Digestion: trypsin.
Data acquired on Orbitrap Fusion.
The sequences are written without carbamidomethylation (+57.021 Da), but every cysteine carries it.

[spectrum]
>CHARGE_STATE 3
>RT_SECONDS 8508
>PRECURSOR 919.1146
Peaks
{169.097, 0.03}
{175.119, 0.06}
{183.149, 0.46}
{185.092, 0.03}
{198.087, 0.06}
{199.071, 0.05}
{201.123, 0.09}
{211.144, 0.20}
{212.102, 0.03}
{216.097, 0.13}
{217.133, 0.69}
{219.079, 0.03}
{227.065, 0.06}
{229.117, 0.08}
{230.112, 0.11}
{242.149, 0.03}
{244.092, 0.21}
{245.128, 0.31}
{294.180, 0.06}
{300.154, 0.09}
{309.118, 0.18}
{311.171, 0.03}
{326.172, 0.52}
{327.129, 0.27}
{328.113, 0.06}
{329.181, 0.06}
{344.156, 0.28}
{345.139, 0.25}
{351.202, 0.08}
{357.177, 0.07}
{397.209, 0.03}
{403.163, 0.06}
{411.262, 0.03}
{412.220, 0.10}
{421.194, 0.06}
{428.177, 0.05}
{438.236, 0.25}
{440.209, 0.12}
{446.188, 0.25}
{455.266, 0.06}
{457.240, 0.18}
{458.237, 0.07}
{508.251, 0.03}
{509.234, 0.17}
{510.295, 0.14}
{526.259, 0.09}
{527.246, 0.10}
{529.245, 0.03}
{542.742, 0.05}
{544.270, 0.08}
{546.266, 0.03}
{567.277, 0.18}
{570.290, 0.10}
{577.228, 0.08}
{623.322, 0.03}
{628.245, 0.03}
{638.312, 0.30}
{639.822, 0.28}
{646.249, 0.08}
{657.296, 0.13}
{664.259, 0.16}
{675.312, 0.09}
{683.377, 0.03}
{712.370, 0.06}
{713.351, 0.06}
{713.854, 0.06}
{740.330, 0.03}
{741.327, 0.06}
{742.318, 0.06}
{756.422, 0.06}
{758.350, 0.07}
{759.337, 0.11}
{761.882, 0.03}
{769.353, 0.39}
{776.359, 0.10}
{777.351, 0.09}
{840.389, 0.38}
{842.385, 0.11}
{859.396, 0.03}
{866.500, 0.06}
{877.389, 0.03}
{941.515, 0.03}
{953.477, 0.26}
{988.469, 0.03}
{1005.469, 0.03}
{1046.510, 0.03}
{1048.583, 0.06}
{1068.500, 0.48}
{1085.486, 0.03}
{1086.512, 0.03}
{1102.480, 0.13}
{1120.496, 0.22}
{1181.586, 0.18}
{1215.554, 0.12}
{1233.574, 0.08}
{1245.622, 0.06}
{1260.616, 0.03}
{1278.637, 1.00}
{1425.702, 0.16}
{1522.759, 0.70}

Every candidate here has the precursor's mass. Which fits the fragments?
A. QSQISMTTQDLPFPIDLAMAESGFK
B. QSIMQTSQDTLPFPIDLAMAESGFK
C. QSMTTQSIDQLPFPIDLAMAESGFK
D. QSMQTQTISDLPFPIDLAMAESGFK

A
b and y ions that find a matching peak: 25 for A, 21 for B, 19 for C and 20 for D.

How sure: 0.99
Fragment assignments: internal LP-CO (183.149) | b2-H2O (198.087) | b2-NH3 (199.071) | internal IS (201.123) | internal LP (211.144) | internal TQ-H2O (212.102) | b2 (216.097) | internal PF-CO (217.133) | internal SM (219.079) | internal DL (229.117) | internal TQ (230.112) | internal QI (242.149) | internal QD (244.092) | internal PF (245.128) | y2 (294.180) | internal DLA (300.154) | internal SQI-H2O (311.171) | internal DLP (326.172) | b3-NH3 (327.129) | internal SQI (329.181) | b3 (344.156) | internal TQD (345.139) | y3 (351.202) | internal QDL (357.177) | internal AMAE (403.163) | y4 (438.236) | b4-NH3 (440.209) | internal TTQD (446.188) | internal LPFP (455.266) | b4 (457.240) | b5-H2O (526.259) | b5-NH3 (527.246) | b5 (544.270) | y5 (567.277) | internal PFPID (570.290) | y6 (638.312) | y12^2+ (639.822) | b6-H2O (657.296) | b6 (675.312) | internal PFPIDL (683.377) | y13^2+ (713.351) | y13^2+ M+1 (713.854) | b7-H2O (758.350) | b7-NH3 (759.337) | y14^2+ (761.882) | y7 (769.353) | b7 (776.359) | y8 (840.389) | b8-H2O (859.396) | y9 (953.477) | b9 (1005.469) | y10 (1068.500) | b10-H2O (1102.480) | b10 (1120.496) | y11 (1181.586) | b11-H2O (1215.554) | b11 (1233.574) | y12-H2O (1260.616) | y12 (1278.637) | y13 (1425.702) | y14 (1522.759)